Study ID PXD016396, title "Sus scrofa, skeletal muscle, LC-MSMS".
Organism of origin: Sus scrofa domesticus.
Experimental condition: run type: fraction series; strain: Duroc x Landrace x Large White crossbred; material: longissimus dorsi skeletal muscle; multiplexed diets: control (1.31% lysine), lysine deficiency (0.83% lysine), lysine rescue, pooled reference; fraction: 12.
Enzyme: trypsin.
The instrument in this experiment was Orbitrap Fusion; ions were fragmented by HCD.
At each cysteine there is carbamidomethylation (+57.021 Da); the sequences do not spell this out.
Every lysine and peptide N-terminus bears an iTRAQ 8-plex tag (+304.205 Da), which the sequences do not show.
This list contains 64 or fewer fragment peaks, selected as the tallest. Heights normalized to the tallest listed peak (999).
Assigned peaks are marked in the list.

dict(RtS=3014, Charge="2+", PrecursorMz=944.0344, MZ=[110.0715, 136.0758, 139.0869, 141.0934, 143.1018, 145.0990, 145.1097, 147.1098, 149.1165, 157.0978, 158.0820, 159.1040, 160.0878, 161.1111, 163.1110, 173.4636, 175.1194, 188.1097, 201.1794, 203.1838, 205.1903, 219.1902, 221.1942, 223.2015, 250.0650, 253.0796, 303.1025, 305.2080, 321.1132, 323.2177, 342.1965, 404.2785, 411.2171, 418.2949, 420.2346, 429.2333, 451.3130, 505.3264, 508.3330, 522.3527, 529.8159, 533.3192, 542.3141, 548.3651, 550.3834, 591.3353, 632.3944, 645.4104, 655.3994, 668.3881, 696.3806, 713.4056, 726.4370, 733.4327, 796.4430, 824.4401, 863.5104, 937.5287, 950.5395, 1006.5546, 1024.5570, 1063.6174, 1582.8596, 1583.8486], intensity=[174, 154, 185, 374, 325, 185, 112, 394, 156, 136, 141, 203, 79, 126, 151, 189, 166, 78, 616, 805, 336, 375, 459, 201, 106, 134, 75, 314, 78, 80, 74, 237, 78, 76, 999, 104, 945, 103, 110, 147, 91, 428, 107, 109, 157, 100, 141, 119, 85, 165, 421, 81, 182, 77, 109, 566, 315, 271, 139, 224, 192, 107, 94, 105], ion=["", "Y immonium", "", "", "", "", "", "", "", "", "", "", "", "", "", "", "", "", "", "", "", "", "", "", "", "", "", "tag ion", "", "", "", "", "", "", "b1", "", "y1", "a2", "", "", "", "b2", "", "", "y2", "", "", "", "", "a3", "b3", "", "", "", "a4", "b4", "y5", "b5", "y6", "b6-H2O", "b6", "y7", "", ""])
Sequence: DLYQLSPSEVK, 99%
Chemical formula: C71[13C]14H139N19[15N]2O26; Calculated mass: 1886.0611 Da; Mass error: -3.6 ppm; Explained intensity: 40%; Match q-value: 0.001; Residues whose order the peaks leave open: P7-E9